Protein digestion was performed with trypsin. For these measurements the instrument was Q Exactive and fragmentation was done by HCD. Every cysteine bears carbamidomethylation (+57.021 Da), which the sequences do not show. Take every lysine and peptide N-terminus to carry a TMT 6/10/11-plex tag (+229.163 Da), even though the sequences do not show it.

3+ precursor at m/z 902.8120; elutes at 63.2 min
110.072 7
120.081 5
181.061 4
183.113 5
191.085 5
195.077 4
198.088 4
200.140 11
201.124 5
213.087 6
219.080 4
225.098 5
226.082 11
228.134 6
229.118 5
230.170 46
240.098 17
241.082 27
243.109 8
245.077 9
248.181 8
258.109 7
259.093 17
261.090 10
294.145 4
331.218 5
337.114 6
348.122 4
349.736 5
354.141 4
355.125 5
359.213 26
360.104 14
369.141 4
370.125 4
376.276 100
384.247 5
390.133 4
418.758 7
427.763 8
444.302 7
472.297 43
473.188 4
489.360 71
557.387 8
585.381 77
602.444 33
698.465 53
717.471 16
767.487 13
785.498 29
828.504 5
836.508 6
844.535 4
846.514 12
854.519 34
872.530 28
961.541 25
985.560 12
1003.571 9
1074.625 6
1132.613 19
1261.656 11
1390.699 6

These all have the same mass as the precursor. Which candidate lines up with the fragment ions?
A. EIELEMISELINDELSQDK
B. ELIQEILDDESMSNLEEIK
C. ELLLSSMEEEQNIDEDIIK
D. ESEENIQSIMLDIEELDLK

ELLLSSMEEEQNIDEDIIK (C).

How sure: very strong, 99%
Identified fragments:
* 376.276 = y1
* 489.360 = y2
* 602.444 = y3
* 717.471 = y4
* 846.514 = y5
* 961.541 = y6
* 1074.625 = y7
* 359.213 = b1
* 472.297 = b2
* 585.381 = b3
* 698.465 = b4
* 785.498 = b5
* 872.530 = b6
* 1003.571 = b7
* 1132.613 = b8
* 1261.656 = b9
* 1390.699 = b10
* 828.504 = y5-H2O
* 767.487 = b5-H2O
* 854.519 = b6-H2O
* 985.560 = b7-H2O
* 331.218 = a1
* 444.302 = a2
* 557.387 = a3
* 844.535 = a6
* 183.113 = internal-LS-H2O
* 191.085 = internal-SM-CO
* 200.140 = internal-NI-CO
* 201.124 = internal-LS
* 219.080 = internal-SM
* 228.134 = internal-NI
* 229.118 = internal-ID
* 240.098 = internal-EQ-H2O
* 241.082 = internal-EE-H2O
* 243.109 = internal-QN
* 245.077 = internal-DE
* 258.109 = internal-EQ
* 259.093 = internal-EE
* 261.090 = internal-ME
* 348.122 = internal-SME
* 360.104 = internal-DED
* 390.133 = internal-MEE
* 473.188 = internal-IDED
* 230.170 = intact tag